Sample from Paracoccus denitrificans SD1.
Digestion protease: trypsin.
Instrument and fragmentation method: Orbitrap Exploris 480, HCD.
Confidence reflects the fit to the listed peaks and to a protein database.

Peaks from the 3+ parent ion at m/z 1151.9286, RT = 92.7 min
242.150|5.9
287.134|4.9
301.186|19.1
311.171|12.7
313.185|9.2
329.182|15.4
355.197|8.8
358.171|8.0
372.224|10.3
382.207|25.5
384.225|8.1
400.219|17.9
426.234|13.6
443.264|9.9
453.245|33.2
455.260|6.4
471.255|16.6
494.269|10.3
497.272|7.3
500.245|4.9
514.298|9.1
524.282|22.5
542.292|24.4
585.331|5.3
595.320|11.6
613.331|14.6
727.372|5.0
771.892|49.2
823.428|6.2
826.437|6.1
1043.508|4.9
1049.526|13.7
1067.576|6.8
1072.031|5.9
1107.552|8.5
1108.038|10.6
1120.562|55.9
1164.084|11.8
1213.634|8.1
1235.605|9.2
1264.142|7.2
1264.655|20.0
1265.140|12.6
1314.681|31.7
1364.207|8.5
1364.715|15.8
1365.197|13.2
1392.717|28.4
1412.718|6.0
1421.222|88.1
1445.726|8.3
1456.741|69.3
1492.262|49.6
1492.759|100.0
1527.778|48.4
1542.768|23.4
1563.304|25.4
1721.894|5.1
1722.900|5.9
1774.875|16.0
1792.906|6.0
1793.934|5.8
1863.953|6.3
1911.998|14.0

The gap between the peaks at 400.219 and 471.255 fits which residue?
Observed difference: 71.036. Matching residue: alanine (A). Residue mass: 71.037.

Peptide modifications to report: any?
No, none to report.

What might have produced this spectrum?
SAGLAAAAGGVTTVIARPDTMPPIDAPESLEFATR (very strong, 99%)

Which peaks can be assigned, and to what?
y4 at 494.269; y7 +SLE at 823.428; y9 +PE at 1049.526; y10 +A at 1120.562; y11 +D at 1235.605; y13 +PI at 1445.726; y14 +P at 1542.768; y14²⁺ at 771.892; y16 +TM at 1774.875; y19²⁺ +RPD at 1072.031; y20²⁺ +A at 1107.552; y21²⁺ +I at 1164.084; y22²⁺ +V at 1213.634; y23²⁺ +T at 1264.142; y24²⁺ +T at 1314.681; y25²⁺ +V at 1364.207; y26²⁺ +G at 1392.717; y27²⁺ +G at 1421.222; y28²⁺ +A at 1456.741; y29²⁺ +A at 1492.262; y30²⁺ +A at 1527.778; y31²⁺ +A at 1563.304; b4 at 329.182; b5 +A at 400.219; b6 +A at 471.255; b7 +A at 542.292; b8 +A at 613.331; b10 +GG at 727.372; b11 +V at 826.437; b21 at 1911.998; y27-NH3²⁺ at 1412.718; b4-H2O at 311.171; b5-H2O at 382.207; b6-H2O at 453.245; b7-H2O at 524.282; b8-H2O at 595.320; a4 at 301.186; a5 at 372.224; a6 at 443.264; a7 at 514.298; int. AGL at 242.150; int. AGLA at 313.185; y25²⁺+i at 1364.715; y29²⁺+i at 1492.759

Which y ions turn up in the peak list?
y4, y7, y9, y10, y11, y13, y14, y16, y19, y20, y21, y22, y23, y24, y25, y26, y27, y28, y29, y30 and y31.

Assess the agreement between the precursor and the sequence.
The calculated value is m/z 1151.9276, and the resulting error is +0.9 ppm.

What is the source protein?
Dihydroorotase (Pden_2554, A1B547), residues 75 to 109.

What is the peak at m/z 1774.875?
m/z 1774.875: y16, the last 16 residues (TMPPIDAPESLEFATR), charge 1+.